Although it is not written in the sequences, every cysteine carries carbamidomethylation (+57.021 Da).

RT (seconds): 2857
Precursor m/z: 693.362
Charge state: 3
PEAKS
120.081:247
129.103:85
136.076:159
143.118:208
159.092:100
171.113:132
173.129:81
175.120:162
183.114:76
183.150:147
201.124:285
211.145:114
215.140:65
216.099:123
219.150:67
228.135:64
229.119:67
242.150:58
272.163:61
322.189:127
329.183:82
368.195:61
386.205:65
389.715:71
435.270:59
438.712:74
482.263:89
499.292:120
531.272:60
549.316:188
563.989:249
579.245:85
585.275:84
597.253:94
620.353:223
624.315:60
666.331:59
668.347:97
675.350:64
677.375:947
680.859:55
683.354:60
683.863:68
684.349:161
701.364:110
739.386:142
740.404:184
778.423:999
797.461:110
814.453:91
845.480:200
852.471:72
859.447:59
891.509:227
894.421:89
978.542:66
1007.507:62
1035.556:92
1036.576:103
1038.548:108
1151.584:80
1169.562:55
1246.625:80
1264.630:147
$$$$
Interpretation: ITNLCVIGGDGSLTGANLFR
Probability correct: 50%
Close rivals: ITNLCVIGGDGSLTGANIFR 50%
Observed mass: 2077.064 Da
Matched peaks (top candidate): 120.081: F immonium, 143.118: internal IG-CO, 171.113: internal IG, 173.129: internal SL-CO, 175.120: y_1, 183.114: internal SL-H2O, 201.124: internal SL, 215.140: b_2, 216.099: internal TN, 228.135: internal NL, 272.163: internal LTG, 322.189: y_2, 329.183: b_3, 389.715: y_7²⁺, 435.270: y_3, 549.316: y_4, 585.275: b_5-NH3, 620.353: y_5, 677.375: y_6, 683.354: b_6-H2O, 701.364: b_6, 778.423: y_7, 814.453: b_7, 891.509: y_8, 978.542: y_9, 1035.556: y_10, 1169.562: b_12-H2O, 1246.625: y_13-H2O, 1264.630: y_13

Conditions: Biological source: Homo sapiens. The method of fragmentation was HCD.